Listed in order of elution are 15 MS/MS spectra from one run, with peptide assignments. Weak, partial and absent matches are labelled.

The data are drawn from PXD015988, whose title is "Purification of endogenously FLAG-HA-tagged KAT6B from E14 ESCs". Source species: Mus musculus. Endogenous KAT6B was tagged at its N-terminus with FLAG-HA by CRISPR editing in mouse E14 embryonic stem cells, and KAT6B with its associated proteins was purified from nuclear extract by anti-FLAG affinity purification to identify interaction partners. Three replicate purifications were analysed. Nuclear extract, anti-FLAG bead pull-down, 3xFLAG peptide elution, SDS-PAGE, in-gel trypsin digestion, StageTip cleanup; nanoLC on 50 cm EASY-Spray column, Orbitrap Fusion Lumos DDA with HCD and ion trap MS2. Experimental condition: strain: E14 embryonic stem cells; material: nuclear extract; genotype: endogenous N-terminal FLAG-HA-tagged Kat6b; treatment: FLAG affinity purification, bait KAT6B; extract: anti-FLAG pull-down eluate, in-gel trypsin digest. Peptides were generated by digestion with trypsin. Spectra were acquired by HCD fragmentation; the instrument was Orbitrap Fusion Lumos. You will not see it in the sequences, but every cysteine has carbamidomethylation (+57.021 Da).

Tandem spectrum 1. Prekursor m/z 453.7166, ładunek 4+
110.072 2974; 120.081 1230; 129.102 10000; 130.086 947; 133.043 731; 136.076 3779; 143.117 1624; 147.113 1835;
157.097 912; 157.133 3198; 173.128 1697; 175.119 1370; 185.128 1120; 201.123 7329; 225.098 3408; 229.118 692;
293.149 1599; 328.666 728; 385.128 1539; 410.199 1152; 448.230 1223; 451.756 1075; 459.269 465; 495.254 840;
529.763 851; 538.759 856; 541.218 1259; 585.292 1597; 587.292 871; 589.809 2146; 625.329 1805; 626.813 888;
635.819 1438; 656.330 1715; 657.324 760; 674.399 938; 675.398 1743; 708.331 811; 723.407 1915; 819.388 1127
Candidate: GVSHCPPSGLYAHLCR with an M+1 precursor (prob. 99%)
Residues the ladder does not order: G1-V2, S3-C5, P7-S8, G9-L10, L14-C15
Peaks accounted for: 129.102 a2 | 136.076 immonium Y | 225.098 int SH | 110.072 immonium H | 656.330 y5 | 293.149 y4 2+ | 585.292 y4 | 385.128 int SHC | 635.819 y11 2+ | 175.119 y1 | 541.218 b5 | 448.230 y3 | 410.199 y6 2+ | 819.388 y6 | 157.097 b2 | 626.813 y11-H2O 2+ | 587.292 y10 2+ | 529.763 y9-H2O 2+ | 495.254 y8 2+ | 133.043 immonium C(cam) | 328.666 y5 2+

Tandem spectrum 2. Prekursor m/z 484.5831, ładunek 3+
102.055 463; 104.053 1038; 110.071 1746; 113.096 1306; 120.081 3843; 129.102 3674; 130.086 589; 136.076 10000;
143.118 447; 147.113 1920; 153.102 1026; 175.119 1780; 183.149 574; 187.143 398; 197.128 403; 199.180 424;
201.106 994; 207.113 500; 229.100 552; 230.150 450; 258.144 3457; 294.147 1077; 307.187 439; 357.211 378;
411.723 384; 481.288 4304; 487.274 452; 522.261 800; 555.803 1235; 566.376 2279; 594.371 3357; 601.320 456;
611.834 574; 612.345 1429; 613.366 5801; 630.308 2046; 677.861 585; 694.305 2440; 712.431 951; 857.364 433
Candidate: RPLNIYGDVEM[Oxidation]K with an M+1 precursor (prob. 99%)
Residues the ladder does not order: R1-N4, G7-D8, V9-E10
Peaks accounted for: 136.076 immonium Y | 481.288 b4 | 129.102 y1-H2O | 594.371 b5 | 694.305 y6 | 566.376 a5 | 630.308 y6-CH4SO | 147.113 y1 | 175.119 b3-H2O 2+ | 294.147 y2 | 104.053 immonium M | 522.261 y4 | 130.086 y1-NH3 | 102.055 immonium E | 230.150 y2-CH4SO | 857.364 y7

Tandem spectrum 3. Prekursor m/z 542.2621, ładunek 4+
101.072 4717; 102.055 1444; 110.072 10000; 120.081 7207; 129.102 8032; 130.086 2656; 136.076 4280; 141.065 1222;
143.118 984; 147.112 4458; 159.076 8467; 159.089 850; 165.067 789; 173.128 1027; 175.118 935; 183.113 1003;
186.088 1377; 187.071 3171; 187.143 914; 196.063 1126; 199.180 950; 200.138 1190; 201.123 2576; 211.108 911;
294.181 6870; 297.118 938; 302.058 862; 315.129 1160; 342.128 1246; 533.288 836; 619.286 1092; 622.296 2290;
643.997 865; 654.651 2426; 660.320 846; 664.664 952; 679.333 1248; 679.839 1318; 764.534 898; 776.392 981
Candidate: DAQVQEHPSASHLENIDFK with an M+1 precursor (prob. 90%)
Residues the ladder does not order: D1-A2, V4-H7, P8-D17
Peaks accounted for: 110.072 immonium H | 159.076 a2 | 129.102 y1-H2O | 120.081 immonium F | 294.181 y2 | 101.072 immonium Q | 147.112 y1 | 187.071 b2 | 130.086 y1-NH3 | 622.296 y11-NH3 2+ | 102.055 immonium E | 679.839 y12 2+ M+1 | 679.333 y12 2+ | 315.129 b3 | 297.118 b3-H2O | 660.320 y17 3+

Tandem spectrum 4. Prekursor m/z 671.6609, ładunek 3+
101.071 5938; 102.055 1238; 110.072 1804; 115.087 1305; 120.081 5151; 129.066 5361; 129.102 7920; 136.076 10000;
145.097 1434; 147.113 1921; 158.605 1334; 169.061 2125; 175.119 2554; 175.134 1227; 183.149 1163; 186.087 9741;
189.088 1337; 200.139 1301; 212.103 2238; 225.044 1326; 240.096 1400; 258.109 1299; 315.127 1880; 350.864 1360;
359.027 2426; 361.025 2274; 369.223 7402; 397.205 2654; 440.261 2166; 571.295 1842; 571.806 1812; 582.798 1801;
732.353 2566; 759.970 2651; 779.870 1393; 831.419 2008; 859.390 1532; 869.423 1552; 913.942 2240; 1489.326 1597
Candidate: GQEIEQYHSCVQLAPPR with an M+1 precursor (prob. 90%)
Residues the ladder does not order: G1-Q2, I4-Y7, H8-L13
Peaks accounted for: 136.076 immonium Y | 186.087 b2 | 369.223 y3 | 101.071 immonium Q | 175.119 y1 | 913.942 y15 2+ | 440.261 y4 | 169.061 b2-NH3 | 315.127 b3 | 110.072 immonium H | 582.798 y10 2+ | 102.055 immonium E

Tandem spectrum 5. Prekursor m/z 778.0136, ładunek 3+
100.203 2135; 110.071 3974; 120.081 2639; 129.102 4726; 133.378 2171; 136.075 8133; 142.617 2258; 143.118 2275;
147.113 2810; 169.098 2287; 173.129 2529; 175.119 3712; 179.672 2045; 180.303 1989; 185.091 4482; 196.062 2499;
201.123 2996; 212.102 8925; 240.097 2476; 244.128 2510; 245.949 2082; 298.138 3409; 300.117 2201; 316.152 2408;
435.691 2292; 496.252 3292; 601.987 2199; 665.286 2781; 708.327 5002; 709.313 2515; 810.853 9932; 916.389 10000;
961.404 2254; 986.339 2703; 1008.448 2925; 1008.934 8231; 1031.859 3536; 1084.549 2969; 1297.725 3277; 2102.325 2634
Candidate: LSDPSPNPTGSDHNGFPDSSFR with an M+1 precursor (prob. 90%)
Residues the ladder does not order: L1-S2, P4-S5, P6-N7, P8-F16, P17-D18, S19-F21
Peaks accounted for: 916.389 y17 2+ | 810.853 y15 2+ | 708.327 y6 | 110.071 immonium H | 175.119 y1 | 298.138 b3-H2O | 496.252 y4 | 201.123 b2 | 1008.448 y19 2+ | 120.081 immonium F | 173.129 a2 | 316.152 b3 | 300.117 int SDP

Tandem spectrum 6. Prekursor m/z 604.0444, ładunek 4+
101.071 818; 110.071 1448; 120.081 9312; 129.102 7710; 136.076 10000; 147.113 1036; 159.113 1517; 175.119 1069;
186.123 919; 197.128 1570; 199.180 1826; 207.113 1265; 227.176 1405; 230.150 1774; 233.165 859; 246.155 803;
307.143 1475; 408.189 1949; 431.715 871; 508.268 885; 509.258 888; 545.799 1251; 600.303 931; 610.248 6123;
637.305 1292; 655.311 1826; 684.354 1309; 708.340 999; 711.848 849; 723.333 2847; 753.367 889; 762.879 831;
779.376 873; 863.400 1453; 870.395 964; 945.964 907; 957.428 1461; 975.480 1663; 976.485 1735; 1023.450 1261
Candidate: TKPLHLVEGDNYSSFISDTCK with an M+2 precursor (prob. 99%)
Residues the ladder does not order: T1-K2, P3-D10, N11-Y12, S17-D18
Peaks accounted for: 136.076 immonium Y | 120.081 immonium F | 129.102 y1-H2O | 610.248 y5 | 723.333 y6 | 408.189 y3 | 230.150 b2 | 307.143 y2 | 957.428 y8 | 110.071 immonium H | 684.354 b12 2+ | 545.799 b10 2+ | 147.113 y1 | 870.395 y7 | 762.879 b14-NH3 2+

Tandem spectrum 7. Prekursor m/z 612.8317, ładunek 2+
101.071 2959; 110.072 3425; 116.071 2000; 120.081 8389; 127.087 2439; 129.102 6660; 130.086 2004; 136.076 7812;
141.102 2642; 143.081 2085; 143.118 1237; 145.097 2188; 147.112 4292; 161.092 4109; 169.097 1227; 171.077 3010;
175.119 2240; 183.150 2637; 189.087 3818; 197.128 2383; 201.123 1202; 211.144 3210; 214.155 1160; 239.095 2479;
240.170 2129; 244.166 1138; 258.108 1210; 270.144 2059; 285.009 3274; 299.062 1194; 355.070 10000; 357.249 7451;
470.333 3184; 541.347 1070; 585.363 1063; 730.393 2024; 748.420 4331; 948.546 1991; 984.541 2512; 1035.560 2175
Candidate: TSSSLYDLPLK with an M+1 precursor (prob. 99%)
Residues the ladder does not order: T1-S2, S4-L5, P9-L10
Peaks accounted for: 136.076 immonium Y | 357.249 y3 | 129.102 y1-H2O | 748.420 y6 | 147.112 y1 | 161.092 a2 | 189.087 b2 | 470.333 y4 | 171.077 b2-H2O | 1035.560 y9 | 130.086 y1-NH3 | 948.546 y8 | 258.108 b3-H2O | 585.363 y5

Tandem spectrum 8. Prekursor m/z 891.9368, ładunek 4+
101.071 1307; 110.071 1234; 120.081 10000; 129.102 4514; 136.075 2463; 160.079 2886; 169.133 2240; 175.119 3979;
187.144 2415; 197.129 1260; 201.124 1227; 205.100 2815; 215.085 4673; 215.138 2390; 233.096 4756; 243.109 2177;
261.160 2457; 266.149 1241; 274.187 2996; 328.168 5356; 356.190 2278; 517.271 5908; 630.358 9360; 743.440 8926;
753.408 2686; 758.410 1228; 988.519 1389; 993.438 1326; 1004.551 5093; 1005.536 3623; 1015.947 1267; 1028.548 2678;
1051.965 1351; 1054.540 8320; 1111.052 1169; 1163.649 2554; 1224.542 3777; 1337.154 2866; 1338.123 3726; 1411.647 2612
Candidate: unidentified

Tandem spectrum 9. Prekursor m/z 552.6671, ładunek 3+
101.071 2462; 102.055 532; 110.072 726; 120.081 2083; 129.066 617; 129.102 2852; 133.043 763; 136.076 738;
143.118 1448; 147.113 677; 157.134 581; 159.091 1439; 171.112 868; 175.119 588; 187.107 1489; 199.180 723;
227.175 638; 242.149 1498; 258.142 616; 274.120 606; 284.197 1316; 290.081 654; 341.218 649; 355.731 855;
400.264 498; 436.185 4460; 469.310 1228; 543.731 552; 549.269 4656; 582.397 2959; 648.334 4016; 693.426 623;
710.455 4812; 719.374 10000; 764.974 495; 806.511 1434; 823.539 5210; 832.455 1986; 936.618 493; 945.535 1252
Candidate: KLQVLQLLAVLCEK with an M+1 precursor (prob. 99%)
Residues the ladder does not order: K1-V4, C12-E13
Peaks accounted for: 719.374 y6 | 823.539 b7 | 710.455 b6 | 549.269 y4 | 436.185 y3 | 648.334 y5 | 582.397 b5 | 129.102 y1-H2O | 101.071 immonium Q | 832.455 y7 | 242.149 int LQ | 143.118 int AV-CO | 806.511 b7-NH3 | 284.197 int LAV | 945.535 y8 | 469.310 b4 | 171.112 int AV | 355.731 b6 2+ | 133.043 immonium C(cam) | 199.180 int LL-CO | 147.113 y1 | 290.081 int CE | 341.218 int LQV | 227.175 int LL | 693.426 b6-NH3 | 258.142 y2-H2O | 274.120 int LC | 102.055 immonium E | 936.618 b8

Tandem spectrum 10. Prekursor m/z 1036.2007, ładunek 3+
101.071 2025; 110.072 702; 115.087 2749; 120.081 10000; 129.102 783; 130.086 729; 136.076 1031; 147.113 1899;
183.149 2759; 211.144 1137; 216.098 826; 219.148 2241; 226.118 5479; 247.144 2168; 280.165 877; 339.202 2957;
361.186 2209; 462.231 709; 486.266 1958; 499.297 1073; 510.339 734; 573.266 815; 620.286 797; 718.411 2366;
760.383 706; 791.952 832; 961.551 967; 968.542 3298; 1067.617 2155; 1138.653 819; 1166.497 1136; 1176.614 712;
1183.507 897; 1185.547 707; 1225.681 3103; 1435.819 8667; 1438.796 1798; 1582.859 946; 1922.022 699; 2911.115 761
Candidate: FVNTQTQGCFPQ[Deamidated]LFPISAVTNSGVHLLK with an M+2 precursor (prob. 65%) / FVNTQ[Deamidated]TQGCFPQLFPISAVTNSGVHLLK with an M+2 precursor (prob. 10%) / FVNTQTQGCFPQLFPISAVTNSGVHLLK with an M+3 precursor (prob. 10%)
Peaks accounted for under the best match: 120.081 immonium F | 1435.819 y14 | 968.542 y9 | 1225.681 y12 | 183.149 int PI-CO | 718.411 y14 2+ | 219.148 a2 | 361.186 b3 | 247.144 b2 | 1067.617 y10 | 101.071 immonium Q | 147.113 y1 | 211.144 int PI | 1166.497 b10-NH3 | 961.551 y18 2+ | 1183.507 b10 | 791.952 y15 2+ | 216.098 int NT | 1138.653 y11 | 573.266 b5-NH3 | 129.102 y1-H2O | 510.339 y4 | 130.086 y1-NH3 | 462.231 b4 | 110.072 immonium H

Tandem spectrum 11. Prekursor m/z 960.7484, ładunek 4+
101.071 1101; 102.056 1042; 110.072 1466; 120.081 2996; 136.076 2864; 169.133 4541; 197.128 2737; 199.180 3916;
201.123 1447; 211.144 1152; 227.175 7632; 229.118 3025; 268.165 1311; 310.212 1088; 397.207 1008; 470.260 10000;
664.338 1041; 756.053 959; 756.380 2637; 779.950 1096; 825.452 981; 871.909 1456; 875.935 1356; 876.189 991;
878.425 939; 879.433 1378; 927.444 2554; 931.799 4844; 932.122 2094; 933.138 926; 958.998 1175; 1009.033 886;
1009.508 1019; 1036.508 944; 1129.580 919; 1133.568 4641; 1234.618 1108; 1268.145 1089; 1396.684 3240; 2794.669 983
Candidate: LLLPVAEYFPGMQLPPHLSPFVSEKEGDYIPPEK with an M+2 precursor (prob. 60%)
Peaks accounted for: 470.260 y4 | 227.175 b2 | 1133.568 y20 2+ | 169.133 int PV-CO | 199.180 a2 | 1396.684 y25 2+ | 120.081 immonium F | 136.076 immonium Y | 197.128 int PV | 110.072 immonium H | 201.123 int LS | 268.165 int PVA | 958.998 y17-H2O 2+ | 211.144 int LP | 101.071 immonium Q | 310.212 int LPV | 102.056 immonium E | 397.207 int PVAE | 756.053 y20 3+ | 1036.508 y18 2+ | 1009.033 b18 2+

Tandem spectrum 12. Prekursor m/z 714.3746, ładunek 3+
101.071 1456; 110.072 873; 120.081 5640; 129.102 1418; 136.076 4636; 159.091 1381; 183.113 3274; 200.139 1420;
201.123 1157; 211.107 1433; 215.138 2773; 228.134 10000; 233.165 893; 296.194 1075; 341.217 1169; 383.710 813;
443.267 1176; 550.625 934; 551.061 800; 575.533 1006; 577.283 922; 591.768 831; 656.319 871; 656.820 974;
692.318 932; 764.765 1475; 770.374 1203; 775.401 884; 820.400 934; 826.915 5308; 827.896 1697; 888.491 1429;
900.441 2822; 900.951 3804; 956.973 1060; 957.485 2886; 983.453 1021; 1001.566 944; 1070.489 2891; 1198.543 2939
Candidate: LNLFLDLLQSYKDLCER with an M+1 precursor (prob. 99%)
Residues the ladder does not order: L1-N2, D6-L7, K12-D13, L14-R17
Peaks accounted for: 228.134 b2 | 120.081 immonium F | 826.915 y13 2+ | 136.076 immonium Y | 900.951 y14 2+ M+1 | 1198.543 y9 | 1070.489 y8 | 900.441 y14 2+ | 101.071 immonium Q | 211.107 b2-NH3 | 200.139 a2 | 770.374 y12 2+ | 341.217 b3 | 983.453 y7 | 656.820 y10 2+ M+1 | 820.400 y6 | 577.283 y4 | 656.319 y10 2+

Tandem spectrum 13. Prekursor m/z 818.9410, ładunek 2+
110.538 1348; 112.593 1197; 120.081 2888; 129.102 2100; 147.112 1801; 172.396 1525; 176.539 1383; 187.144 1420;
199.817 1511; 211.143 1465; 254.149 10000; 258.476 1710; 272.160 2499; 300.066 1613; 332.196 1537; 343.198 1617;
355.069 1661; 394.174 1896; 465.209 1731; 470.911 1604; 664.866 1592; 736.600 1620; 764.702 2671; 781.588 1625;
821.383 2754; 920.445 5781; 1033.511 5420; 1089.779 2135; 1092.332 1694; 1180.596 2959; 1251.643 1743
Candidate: ASILAFLVNELACSK with an M+1 precursor (prob. 99%)
Residues the ladder does not order: A1-I3, F6-L7, N9-L11, C13-S14
Peaks accounted for: 254.149 b3-H2O | 920.445 y8 | 1180.596 y10 | 120.081 immonium F | 821.383 y7 | 272.160 b3 | 129.102 y1-H2O | 394.174 y3 | 147.112 y1 | 1251.643 y11 | 465.209 y4 | 332.196 int LAF

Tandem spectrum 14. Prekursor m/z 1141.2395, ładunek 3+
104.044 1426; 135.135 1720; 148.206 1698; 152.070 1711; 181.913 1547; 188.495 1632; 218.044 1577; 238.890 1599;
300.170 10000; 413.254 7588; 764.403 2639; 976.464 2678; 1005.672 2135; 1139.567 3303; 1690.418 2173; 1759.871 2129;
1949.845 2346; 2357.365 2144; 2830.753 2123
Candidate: IWLVPIDFDKLEIPQPDFEM[Oxidation]PGSDCLLSK with an M+3 precursor (prob. 60%)
Peaks accounted for: 300.170 b2 | 413.254 b3 | 976.464 y9

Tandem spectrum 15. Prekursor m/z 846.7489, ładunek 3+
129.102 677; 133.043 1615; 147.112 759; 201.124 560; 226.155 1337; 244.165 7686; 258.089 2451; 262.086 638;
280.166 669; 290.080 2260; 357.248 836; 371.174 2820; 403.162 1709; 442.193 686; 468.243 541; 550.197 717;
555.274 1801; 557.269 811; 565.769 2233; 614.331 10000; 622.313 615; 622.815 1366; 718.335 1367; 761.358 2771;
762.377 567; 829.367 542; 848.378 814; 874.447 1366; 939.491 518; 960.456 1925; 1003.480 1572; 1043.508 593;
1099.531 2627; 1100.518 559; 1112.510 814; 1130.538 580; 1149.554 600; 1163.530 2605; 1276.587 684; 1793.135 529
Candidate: SPQELYELTSLICELM[Oxidation]PCLPK with an M+1 precursor (prob. 99%)
Residues the ladder does not order: S1-E4, E7-L8, T9-L11, P17-C18
Peaks accounted for: 614.331 y5 | 244.165 y2 | 371.174 int PCL | 761.358 y6 | 1163.530 y9 | 258.089 int PC | 290.080 int CE | 960.456 b8 | 555.274 b5 | 403.162 int ICE | 133.043 immonium C(cam) | 1003.480 y8 | 718.335 b6 | 874.447 y7 | 226.155 y2-H2O | 357.248 y3 | 147.112 y1 | 550.197 int CELM[Oxidation] | 442.193 b4 | 1276.587 y10 | 129.102 y1-H2O | 262.086 int CE-CO | 1043.508 b9-H2O | 1130.538 b10-H2O | 201.124 int SL | 829.367 b7-H2O | 468.243 int PQEL | 939.491 y8-CH4SO